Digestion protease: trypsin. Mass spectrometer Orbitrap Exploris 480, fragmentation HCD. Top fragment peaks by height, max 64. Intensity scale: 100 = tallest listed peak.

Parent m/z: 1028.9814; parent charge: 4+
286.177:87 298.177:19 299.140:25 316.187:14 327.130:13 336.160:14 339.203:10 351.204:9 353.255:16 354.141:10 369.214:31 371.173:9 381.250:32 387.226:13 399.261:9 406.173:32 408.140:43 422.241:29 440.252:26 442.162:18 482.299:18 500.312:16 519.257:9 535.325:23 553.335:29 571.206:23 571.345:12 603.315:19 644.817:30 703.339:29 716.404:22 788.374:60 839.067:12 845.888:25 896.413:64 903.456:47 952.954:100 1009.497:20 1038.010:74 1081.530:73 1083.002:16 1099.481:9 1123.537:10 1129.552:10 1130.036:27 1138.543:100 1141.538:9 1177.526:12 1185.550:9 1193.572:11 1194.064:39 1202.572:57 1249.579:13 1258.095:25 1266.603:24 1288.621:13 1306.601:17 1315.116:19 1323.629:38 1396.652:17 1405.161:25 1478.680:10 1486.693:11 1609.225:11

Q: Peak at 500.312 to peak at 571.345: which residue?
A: The distance between the peaks is 71.033, which fits the residue mass of alanine (A), 71.037.

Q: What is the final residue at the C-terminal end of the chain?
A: Arginine, symbol R.

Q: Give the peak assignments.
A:
703.339	y6
903.456	y8
1288.621	y11
644.817	y11(2+)
788.374	y14(2+)
845.888	y15(2+)
896.413	y16(2+)
952.954	y17(2+)
1009.497	y18(2+)
1038.010	y19(2+)
1081.530	y20(2+)
1138.543	y21(2+)
1202.572	y22(2+)
1266.603	y23(2+)
1323.629	y24(2+)
1405.161	y25(2+)
1486.693	y26(2+)
286.177	b3
399.261	b4
500.312	b5
571.345	b6
1141.538	b10
1130.036	y21-17(2+)
1193.572	y22-18(2+)
1194.064	y22-17(2+)
1258.095	y23-17(2+)
1315.116	y24-17(2+)
1396.652	y25-17(2+)
381.250	b4-18
482.299	b5-18
553.335	b6-18
716.404	b7-18
1123.537	b10-18
298.177	internal LSP
316.187	internal TIT
387.226	internal TITA
406.173	internal YNQ
408.140	internal YDE
442.162	internal YYD
571.206	internal YYDE

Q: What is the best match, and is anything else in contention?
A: ALTITAYYDEYYNQQNSGILTDATDRNDLSPNSETR
Match confidence: very strong

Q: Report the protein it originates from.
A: Vitellogenin (VG, Q27309), residues 1148 to 1183; it is shared, with other genes numbering 1.